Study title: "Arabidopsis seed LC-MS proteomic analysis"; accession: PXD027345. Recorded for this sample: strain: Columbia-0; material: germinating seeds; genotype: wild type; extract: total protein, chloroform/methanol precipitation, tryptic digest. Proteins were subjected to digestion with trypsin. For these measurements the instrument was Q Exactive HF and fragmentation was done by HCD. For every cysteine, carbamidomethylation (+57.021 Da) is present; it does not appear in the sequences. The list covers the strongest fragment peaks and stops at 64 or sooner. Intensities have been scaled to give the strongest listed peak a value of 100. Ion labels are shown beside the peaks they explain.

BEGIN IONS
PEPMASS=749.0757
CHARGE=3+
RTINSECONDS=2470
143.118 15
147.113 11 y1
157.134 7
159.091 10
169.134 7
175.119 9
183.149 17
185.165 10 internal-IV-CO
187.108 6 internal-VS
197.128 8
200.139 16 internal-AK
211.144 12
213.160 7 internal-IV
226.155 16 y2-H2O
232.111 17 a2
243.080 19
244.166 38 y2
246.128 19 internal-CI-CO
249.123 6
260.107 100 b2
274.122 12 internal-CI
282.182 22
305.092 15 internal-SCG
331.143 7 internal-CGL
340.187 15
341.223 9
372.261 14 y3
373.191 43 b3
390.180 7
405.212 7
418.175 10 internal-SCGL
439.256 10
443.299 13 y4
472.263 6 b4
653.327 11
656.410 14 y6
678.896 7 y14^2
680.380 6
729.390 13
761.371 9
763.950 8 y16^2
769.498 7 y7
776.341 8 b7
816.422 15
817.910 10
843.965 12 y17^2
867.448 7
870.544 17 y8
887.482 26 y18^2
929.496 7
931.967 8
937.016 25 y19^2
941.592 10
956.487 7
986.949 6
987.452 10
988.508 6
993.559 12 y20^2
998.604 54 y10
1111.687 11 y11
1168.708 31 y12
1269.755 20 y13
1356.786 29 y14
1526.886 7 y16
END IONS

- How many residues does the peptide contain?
  Its length is 22 residues.

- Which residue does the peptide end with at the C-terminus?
  K = lysine.

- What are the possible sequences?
  VCIVSCGLSTGLGATLNVAKPK
Conf.: firm, 99%

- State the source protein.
  Alcohol dehydrogenase class-P (ADH1, P06525), residues 172 to 193; the same sequence is also encoded elsewhere (other genes: 3).

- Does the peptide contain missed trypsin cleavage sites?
  The peptide contains none.

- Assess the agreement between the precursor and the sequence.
  Error in ppm: +3.7 (calculated m/z 749.0729).